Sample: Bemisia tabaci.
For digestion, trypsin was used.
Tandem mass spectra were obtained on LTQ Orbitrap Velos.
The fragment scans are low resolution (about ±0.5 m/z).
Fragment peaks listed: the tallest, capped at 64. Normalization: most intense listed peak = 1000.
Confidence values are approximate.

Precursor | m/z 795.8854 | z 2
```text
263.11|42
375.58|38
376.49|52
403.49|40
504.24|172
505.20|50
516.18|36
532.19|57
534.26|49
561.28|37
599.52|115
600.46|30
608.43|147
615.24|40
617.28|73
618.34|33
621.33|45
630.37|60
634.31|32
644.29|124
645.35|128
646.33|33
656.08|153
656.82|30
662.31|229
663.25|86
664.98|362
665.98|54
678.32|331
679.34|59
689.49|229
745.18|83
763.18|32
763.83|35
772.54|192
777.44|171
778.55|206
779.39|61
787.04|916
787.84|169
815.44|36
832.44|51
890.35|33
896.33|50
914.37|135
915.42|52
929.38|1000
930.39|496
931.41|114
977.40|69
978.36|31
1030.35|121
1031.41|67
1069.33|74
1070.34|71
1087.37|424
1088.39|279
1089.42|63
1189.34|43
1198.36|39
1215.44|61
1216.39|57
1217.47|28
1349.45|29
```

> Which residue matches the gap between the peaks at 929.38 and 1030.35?
The spacing of 100.97 matches threonine (T), whose residue mass is 101.05.

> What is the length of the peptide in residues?
Number of residues: 14.

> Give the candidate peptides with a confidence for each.
C(mmts)ILQGTPSQIEEAR
Match confidence: 99%

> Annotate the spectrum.
929.38 (y8), 787.04 (p-H2O++), 930.39 (y8 M+1), 1087.37 (y10 or b10), 664.98 (y12++), 662.31 (b6), 504.24 (y4 or b4), 608.43 (y11++), 645.35 (b6-NH3), 644.29 (b6-H2O), 1030.35 (y9), 663.25 (b6 M+1), 745.18 (y6), 617.28 (y5), 1031.41 (y9 M+1), 1215.44 (y11), 832.44 (y7), 263.11 (b2), 561.28 (b5), 618.34 (y5 M+1), 646.33 (b6-NH3 M+1), 634.31 (a6)